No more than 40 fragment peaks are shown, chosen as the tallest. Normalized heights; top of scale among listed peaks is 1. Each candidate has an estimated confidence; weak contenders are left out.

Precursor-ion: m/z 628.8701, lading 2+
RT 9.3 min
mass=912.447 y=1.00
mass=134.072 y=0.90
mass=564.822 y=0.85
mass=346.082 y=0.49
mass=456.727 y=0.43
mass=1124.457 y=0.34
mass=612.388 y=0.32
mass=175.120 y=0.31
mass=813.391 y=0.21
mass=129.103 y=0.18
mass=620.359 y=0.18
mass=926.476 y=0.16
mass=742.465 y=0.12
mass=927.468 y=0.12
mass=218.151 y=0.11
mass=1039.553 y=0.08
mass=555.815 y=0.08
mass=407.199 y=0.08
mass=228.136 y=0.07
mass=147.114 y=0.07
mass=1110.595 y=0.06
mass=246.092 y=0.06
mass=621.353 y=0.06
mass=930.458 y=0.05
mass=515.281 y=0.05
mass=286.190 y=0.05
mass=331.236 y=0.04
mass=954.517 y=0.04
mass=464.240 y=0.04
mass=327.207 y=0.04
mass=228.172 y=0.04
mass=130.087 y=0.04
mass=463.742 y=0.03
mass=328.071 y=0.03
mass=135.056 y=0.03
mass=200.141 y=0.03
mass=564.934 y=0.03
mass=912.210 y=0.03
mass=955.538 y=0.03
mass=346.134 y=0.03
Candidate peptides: {"MNIRPSAAIRK": "probable"}
Modifications: none
Molecular formula: C53H97N19O14S
Precursor mass error: +5.8 ppm
Cleavages seen: 4 of 10
From protein: Antitoxin (DEACI_1997, A0A8S0WZZ1)
Species: Acididesulfobacillus acetoxydans
Measured neutral mass: 1255.726 Da
Stretches of unproven order: M1-N2, I3-R4, P5-I9
Interpreted peaks: 129.103 = y1-18, 130.087 = y1-17, 147.114 = y1, 246.092 = b2, 286.190 = y2-17, 515.281 = b4, 555.815 = b10^2, 620.359 = p-17^2, 742.465 = y7, 954.517 = b9
Probable co-eluting peptide: ARQEAQEIIAK (2+, m/z 628.86): 218.151 = y2, 331.236 = y3, 813.391 = b7, 926.476 = b8, 1110.595 = b10

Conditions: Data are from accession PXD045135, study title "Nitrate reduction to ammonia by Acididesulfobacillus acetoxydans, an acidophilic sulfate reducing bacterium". The biological material was derived from Acididesulfobacillus acetoxydans. Sample conditions: strain: DSM 29876; material: cells; medium: anoxic basal medium with glycerol and yeast extract; time: mid-exponential phase; treatment: sulfate as electron acceptor (20 mM sulfate). Digested with trypsin. Tandem mass spectra were obtained on Orbitrap Exploris 480 by means of HCD fragmentation.